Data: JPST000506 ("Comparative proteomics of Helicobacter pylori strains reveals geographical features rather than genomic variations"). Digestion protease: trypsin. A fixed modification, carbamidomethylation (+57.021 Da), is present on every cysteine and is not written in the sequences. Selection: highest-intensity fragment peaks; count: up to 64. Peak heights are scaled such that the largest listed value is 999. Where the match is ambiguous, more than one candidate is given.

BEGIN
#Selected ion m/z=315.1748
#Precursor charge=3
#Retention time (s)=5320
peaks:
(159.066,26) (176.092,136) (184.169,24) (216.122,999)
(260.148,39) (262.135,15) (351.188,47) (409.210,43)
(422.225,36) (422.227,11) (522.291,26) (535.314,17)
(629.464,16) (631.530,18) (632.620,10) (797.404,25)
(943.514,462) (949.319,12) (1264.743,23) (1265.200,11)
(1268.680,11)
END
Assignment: RGHALFDK (confidence 0.90)
Mods: none | Formula: C42H66N14O11 | Share of listed intensity explained: 33% | Bond coverage: 4 of 7 | Precursor neutral mass: 942.503 Da | Residues the ladder does not order: R1-H3, F6-D7
Ion assignments:
- 351.19: b3+
- 409.21: y3+
- 422.23: b4+
- 522.29: y4+
- 535.31: b5+
- 797.40: b7+
- 943.51: p+